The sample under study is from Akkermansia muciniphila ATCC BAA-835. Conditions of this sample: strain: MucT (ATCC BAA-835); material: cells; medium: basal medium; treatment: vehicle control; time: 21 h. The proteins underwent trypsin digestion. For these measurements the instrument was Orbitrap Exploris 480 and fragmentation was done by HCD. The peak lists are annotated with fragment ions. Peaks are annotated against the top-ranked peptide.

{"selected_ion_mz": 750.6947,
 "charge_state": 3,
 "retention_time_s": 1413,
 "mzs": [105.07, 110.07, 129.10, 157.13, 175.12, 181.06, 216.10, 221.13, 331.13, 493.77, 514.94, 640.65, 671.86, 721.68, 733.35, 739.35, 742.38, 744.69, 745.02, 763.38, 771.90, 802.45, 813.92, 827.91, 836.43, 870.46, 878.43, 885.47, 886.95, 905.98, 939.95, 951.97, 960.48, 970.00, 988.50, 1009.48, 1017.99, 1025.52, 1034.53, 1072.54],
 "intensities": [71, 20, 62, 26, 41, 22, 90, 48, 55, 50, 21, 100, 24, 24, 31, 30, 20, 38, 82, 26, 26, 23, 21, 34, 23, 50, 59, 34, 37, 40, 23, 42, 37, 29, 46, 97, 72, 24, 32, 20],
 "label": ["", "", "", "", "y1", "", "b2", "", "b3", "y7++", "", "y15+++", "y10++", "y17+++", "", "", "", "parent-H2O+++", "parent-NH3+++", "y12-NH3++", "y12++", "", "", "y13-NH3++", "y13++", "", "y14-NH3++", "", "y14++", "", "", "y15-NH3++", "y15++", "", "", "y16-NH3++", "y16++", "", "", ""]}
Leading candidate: SQDFTEAEAREWQNRNLR
Match confidence: high
Modified residues: none | Calculated monoisotopic mass: 2249.0574 Da | Error: +2.2 ppm | Cleavages seen: 9 of 17 | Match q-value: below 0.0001 | From protein: Sel1 domain protein repeat-containing protein (Amuc_1404, B2UKV4) | Location: 293-310 | Observed mass: 2249.062 Da